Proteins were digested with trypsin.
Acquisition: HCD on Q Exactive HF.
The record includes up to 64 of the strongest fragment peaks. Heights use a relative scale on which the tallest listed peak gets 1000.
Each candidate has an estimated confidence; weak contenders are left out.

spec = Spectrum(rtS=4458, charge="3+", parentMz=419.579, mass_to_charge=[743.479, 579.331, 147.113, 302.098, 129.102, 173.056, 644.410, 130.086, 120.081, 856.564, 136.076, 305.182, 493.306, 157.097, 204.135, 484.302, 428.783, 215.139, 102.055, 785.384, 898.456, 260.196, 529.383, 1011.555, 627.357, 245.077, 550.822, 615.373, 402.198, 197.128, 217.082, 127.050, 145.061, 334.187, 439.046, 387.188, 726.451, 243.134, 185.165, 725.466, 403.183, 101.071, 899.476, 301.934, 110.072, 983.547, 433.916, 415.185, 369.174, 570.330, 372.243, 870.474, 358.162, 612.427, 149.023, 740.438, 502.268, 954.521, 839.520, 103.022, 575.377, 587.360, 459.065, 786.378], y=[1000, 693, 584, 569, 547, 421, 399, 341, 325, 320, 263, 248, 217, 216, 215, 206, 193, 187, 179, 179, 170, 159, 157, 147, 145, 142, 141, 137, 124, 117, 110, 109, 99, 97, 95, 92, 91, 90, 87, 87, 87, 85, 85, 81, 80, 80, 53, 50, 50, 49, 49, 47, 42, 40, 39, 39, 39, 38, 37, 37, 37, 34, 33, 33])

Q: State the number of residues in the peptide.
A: Number of residues: 11.

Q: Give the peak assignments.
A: imm E at 102.055, a2 at 129.102, y1-NH3 at 130.086, internal GD-CO at 145.061, y1 at 147.113, b2 at 157.097, internal GD at 173.056, internal EI-CO at 215.139, internal DE-CO at 217.082, internal EI at 243.134, internal DE at 245.077, y2 at 260.196, internal GDE at 302.098, internal DEI at 358.162, y6^2+ at 372.243, internal GDEI at 415.185, y7^2+ at 428.783, y8-H2O^2+ at 484.302, y8^2+ at 493.306, y4 at 529.383, y9^2+ at 550.822, y10-H2O^2+ at 570.330, y10^2+ at 579.331, y5 at 644.410, y6-H2O at 725.466, y6-NH3 at 726.451, y6 at 743.479, y7 at 856.564

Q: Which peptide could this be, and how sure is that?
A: {"VGDEIVDRILK": 0.99}

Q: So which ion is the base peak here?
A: The peak at m/z 743.479 belongs to y6, i.e. the last 6 residues (VDRILK), charge 1+.

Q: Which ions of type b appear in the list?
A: b2.

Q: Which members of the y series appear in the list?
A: y1, y2, y4, y5, y6, y7, y8, y9 and y10.